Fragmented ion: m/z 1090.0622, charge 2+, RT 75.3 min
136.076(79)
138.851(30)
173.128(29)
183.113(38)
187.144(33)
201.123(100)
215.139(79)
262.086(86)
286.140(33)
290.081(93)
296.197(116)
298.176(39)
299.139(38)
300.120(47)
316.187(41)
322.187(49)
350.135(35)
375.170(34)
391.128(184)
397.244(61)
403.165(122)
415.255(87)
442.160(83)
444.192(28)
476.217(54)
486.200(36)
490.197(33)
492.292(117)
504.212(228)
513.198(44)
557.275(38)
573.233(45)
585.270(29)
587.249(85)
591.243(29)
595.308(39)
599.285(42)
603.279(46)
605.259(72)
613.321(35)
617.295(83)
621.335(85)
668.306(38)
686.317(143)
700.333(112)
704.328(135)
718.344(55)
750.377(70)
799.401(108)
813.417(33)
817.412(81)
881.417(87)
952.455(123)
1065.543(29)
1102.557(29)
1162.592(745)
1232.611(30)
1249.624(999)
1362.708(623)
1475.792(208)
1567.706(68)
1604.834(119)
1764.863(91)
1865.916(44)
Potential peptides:
* VTITC(cam)EIISPIAMEEGLRF 99%
Mods: carbamidomethylation on C5
Formula: C96H159N23O30S2
Monoisotopic mass: 2178.1065 Da
Precursor mass error: +1.6 ppm
Matched intensity: 80%
Cleavages seen: 15 of 18
Observed mass: 2178.110 Da
Peak identities: 173.128 [a2], 183.113 [b2-H2O], 187.144 [int. TI-CO], 201.123 [b2], 215.139 [int. TI], 262.086 [int. TC(cam)], 290.081 [int. C(cam)E], 296.197 [b3-H2O], 298.176 [int. ISP], 316.187 [int. TIT], 322.187 [y2], 375.170 [int. ITC(cam)], 391.128 [int. TC(cam)E], 397.244 [b4-H2O], 403.165 [int. C(cam)EI], 415.255 [b4], 476.217 [int. TITC(cam)], 492.292 [y4], 504.212 [int. ITC(cam)E], 557.275 [b5-H2O], 621.335 [y5], 686.317 [b6-H2O], 704.328 [b6], 750.377 [y6], 799.401 [b7-H2O], 817.412 [b7], 881.417 [y7], 952.455 [y8], 1065.543 [y9], 1162.592 [y10], 1249.624 [y11], 1362.708 [y12], 1475.792 [y13], 1604.834 [y14], 1764.863 [y15], 1865.916 [y16]

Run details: Proteins were digested with trypsin. Acquisition details: instrument Orbitrap Exploris 480, fragmentation HCD.